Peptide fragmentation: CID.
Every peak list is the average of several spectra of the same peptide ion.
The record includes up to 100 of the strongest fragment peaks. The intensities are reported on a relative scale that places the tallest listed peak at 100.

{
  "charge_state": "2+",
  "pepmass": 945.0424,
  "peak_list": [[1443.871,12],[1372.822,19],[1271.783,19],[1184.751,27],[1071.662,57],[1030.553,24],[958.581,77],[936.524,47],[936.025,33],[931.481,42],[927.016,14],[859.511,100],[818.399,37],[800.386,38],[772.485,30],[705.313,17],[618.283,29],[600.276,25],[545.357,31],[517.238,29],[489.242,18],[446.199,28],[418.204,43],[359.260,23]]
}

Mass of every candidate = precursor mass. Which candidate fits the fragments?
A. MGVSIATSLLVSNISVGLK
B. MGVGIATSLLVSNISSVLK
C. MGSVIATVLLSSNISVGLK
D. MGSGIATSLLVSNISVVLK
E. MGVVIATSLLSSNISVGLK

It's D: MGSGIATSLLVSNISVVLK.

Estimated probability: 99%
Peak identities: 359.260 y3; 418.204 a5; 446.199 b5; 489.242 a6; 517.238 b6; 545.357 y5; 600.276 b7-H2O; 618.283 b7; 705.313 b8; 772.485 y7; 800.386 b9-H2O; 818.399 b9; 859.511 y8; 931.481 b10; 936.025 prec-H2O^2; 936.524 prec-NH3^2; 958.581 y9; 1030.553 b11; 1071.662 y10; 1184.751 y11; 1271.783 y12; 1372.822 y13; 1443.871 y14